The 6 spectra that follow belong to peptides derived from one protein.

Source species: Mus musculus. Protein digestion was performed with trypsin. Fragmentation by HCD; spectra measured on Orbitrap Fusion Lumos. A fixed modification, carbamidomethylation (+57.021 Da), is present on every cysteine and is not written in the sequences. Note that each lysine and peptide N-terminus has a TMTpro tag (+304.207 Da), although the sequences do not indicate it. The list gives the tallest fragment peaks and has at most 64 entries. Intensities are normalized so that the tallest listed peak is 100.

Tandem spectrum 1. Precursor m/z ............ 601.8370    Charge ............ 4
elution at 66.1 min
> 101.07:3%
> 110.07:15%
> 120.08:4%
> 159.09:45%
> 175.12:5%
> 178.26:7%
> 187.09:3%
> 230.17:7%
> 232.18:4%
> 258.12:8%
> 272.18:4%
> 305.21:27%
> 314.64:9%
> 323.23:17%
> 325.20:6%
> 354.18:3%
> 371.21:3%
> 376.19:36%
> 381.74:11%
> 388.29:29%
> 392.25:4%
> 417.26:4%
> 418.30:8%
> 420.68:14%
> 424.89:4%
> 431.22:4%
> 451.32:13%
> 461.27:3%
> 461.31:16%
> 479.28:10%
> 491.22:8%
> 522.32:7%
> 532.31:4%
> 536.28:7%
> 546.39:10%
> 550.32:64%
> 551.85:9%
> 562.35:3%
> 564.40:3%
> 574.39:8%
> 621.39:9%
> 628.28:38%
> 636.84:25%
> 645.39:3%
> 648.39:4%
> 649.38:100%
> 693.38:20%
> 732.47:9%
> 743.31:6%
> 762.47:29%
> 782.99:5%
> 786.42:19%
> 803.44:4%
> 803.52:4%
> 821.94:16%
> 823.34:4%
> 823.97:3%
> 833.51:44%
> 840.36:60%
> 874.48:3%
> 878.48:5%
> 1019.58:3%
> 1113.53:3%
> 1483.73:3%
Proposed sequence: SSAVLAWLKPDHDGGSR (very strong, 99%)
Fragment annotation:
  175.12 y1
  376.19 y4
  491.22 y5
  628.28 y6
  314.64 y6(2+)
  743.31 y7
  840.36 y8
  420.68 y8(2+)
  636.84 y9(2+)
  424.89 y9(3+)
  693.38 y10(2+)
  786.42 y11(2+)
  821.94 y12(2+)
  878.48 y13(2+)
  392.25 b1
  479.28 b2
  550.32 b3
  649.38 b4
  762.47 b5
  833.51 b6
  1019.58 b7
  782.99 b9(2+)
  823.34 y8-17
  461.27 b2-18
  532.31 b3-18
  522.32 a3
  621.39 a4
  258.12 internal AW
  371.21 internal LAW
  546.39 internal LK
  645.39 internal KPD
  732.47 internal WLK
  110.07 Imm-H
  159.09 Imm-W
  305.21 whole tag

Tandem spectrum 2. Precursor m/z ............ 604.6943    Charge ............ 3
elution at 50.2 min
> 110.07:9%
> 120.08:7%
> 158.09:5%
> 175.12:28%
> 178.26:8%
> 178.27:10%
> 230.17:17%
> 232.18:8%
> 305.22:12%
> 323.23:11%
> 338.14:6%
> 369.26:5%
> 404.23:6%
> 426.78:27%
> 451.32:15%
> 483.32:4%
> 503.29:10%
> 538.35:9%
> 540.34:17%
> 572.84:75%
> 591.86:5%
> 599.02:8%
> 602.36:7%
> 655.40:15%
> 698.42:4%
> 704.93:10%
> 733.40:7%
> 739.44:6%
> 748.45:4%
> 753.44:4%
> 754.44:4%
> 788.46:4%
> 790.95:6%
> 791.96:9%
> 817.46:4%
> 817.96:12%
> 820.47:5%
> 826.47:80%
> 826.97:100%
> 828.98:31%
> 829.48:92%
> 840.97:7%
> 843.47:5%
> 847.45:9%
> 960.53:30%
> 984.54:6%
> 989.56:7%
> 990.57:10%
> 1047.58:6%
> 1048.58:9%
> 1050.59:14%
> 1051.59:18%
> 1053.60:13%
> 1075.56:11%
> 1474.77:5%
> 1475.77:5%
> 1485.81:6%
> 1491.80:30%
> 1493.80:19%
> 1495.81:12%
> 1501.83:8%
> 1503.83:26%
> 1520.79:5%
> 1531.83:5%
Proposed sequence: KDLNMVVSAAR (very strong, 99%)
Fragment annotation:
  175.12 y1
  404.23 y4
  503.29 y5
  602.36 y6
  733.40 y7
  847.45 y8
  960.53 y9
  1075.56 y10
  369.26 b1(2+)
  426.78 b2(2+)
  483.32 b3(2+)
  540.34 b4(2+)
  655.40 b6(2+)
  704.93 b7(2+)
  748.45 b8(2+)
  158.09 y1-17
  739.44 b8-18(2+)
  599.02 parent-17(3+)
  305.22 whole tag

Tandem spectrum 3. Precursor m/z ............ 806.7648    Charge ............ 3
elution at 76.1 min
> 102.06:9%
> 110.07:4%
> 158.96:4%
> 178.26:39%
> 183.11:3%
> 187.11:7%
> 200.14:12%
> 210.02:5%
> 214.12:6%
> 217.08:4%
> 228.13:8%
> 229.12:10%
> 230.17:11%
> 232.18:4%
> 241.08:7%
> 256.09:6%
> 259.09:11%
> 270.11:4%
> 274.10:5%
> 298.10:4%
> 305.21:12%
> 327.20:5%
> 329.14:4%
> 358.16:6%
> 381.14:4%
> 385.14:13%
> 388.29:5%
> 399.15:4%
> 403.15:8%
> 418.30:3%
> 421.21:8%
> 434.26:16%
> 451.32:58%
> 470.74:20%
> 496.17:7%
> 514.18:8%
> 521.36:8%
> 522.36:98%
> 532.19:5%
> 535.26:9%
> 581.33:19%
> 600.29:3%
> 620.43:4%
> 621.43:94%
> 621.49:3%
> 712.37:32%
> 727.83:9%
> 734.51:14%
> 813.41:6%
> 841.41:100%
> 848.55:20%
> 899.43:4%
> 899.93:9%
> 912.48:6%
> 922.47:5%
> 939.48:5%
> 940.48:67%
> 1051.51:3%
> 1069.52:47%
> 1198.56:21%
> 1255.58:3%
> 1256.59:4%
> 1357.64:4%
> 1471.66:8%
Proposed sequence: EFMEVEEGTDVNIVAK (very strong, 99%)
Fragment annotation:
  451.32 y1
  522.36 y2
  621.43 y3
  734.51 y4
  848.55 y5
  434.26 b1
  581.33 b2
  712.37 b3
  841.41 b4
  940.48 b5
  1069.52 b6
  1198.56 b7
  1255.58 b8
  1471.66 b10
  922.47 b5-18
  1051.51 b6-18
  813.41 a4
  912.48 a5
  200.14 internal NI-28
  214.12 internal VN
  217.08 internal TD
  228.13 internal NI
  229.12 internal EV
  241.08 internal EE-18
  256.09 internal GTD-18
  259.09 internal EE
  274.10 internal GTD
  327.20 internal VNI
  329.14 internal DVN
  358.16 internal EVE
  403.15 internal EGTD
  102.06 Imm-E
  305.21 whole tag
  1256.59 b8 M+1

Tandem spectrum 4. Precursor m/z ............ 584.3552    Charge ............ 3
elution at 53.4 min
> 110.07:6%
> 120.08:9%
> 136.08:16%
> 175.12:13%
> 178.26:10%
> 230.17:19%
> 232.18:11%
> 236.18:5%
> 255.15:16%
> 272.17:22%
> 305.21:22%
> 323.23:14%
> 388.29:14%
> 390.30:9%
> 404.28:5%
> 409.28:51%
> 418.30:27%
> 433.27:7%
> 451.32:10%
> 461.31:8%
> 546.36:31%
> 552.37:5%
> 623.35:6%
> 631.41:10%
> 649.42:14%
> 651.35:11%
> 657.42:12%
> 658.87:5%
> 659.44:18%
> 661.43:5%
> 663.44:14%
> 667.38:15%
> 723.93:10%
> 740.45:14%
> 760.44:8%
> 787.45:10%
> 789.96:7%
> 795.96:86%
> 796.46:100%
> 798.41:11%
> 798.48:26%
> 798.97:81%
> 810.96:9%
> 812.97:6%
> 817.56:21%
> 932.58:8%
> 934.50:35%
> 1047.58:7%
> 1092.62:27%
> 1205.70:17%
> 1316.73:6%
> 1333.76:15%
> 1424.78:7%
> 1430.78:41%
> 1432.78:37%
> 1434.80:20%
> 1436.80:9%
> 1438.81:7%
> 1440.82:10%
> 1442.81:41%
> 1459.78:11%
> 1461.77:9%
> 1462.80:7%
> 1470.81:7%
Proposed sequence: LQICDIKPR (very strong, 99%)
Fragment annotation:
  175.12 y1
  272.17 y2
  817.56 y4
  409.28 y4(2+)
  932.58 y5
  1092.62 y6
  1205.70 y7
  1333.76 y8
  667.38 y8(2+)
  418.30 b1
  546.36 b2
  659.44 b3
  934.50 b5
  1047.58 b6
  740.45 b7(2+)
  255.15 y2-17
  1316.73 y8-17
  658.87 y8-17(2+)
  390.30 a1
  661.43 internal DIK
  305.21 whole tag

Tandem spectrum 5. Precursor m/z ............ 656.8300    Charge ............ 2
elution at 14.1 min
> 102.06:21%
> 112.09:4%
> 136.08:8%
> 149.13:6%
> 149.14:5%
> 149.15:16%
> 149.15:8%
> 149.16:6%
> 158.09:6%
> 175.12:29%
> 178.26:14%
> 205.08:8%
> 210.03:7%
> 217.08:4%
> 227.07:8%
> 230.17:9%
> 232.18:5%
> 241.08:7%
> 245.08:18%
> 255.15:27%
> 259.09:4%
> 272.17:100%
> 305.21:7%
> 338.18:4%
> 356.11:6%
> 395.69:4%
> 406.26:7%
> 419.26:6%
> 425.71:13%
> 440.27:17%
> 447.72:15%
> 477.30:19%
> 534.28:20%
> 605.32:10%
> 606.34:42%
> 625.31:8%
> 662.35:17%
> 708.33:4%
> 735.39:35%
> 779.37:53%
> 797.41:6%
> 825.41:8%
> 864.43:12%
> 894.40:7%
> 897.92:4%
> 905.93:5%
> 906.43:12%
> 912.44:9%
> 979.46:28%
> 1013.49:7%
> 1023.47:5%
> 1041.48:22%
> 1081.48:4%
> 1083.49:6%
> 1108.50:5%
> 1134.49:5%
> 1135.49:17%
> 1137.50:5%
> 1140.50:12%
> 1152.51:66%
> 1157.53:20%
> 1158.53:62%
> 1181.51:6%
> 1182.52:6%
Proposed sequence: NDAGYSEPR (very strong, 99%)
Fragment annotation:
  175.12 y1
  272.17 y2
  708.33 y6
  779.37 y7
  894.40 y8
  419.26 b1
  534.28 b2
  605.32 b3
  662.35 b4
  825.41 b5
  912.44 b6
  1041.48 b7
  158.09 y1-17
  255.15 y2-17
  1023.47 b7-18
  797.41 a5
  1013.49 a7
  102.06 Imm-E
  112.09 Imm-R-17
  136.08 Imm-Y
  305.21 whole tag

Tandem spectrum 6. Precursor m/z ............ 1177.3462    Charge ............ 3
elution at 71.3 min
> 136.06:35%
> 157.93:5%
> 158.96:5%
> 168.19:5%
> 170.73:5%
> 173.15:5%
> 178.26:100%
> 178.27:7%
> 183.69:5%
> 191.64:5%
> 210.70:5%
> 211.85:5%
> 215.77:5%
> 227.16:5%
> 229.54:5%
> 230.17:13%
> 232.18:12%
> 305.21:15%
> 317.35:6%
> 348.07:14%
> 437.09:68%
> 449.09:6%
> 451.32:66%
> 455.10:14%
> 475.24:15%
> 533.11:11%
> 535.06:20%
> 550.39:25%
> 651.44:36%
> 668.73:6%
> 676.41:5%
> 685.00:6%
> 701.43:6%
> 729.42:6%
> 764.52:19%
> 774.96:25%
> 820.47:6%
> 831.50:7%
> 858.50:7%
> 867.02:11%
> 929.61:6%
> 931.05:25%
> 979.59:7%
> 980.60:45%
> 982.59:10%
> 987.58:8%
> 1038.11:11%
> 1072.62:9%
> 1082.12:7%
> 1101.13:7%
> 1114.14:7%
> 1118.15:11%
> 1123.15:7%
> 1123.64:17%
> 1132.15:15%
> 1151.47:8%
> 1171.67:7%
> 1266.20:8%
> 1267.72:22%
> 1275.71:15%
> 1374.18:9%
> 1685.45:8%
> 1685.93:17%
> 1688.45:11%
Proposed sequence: AGKDIRPSDIAQITSTPTSSMLTVK (very strong, 99%)
Fragment annotation:
  451.32 y1
  550.39 y2
  651.44 y3
  764.52 y4
  982.59 y6
  1267.72 y9
  1275.71 y21(2+)
  980.60 b4
  774.96 b9(2+)
  831.50 b10(2+)
  867.02 b11(2+)
  931.05 b12(2+)
  987.58 b13(2+)
  1038.11 b14(2+)
  1132.15 b16(2+)
  858.50 b11-17(2+)
  1072.62 b15-18(2+)
  1123.15 b16-18(2+)
  1123.64 b16-17(2+)
  1266.20 b19-17(2+)
  1171.67 parent-17(3+)
  305.21 whole tag

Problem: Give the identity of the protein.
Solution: Titin (Ttn, A2ASS6).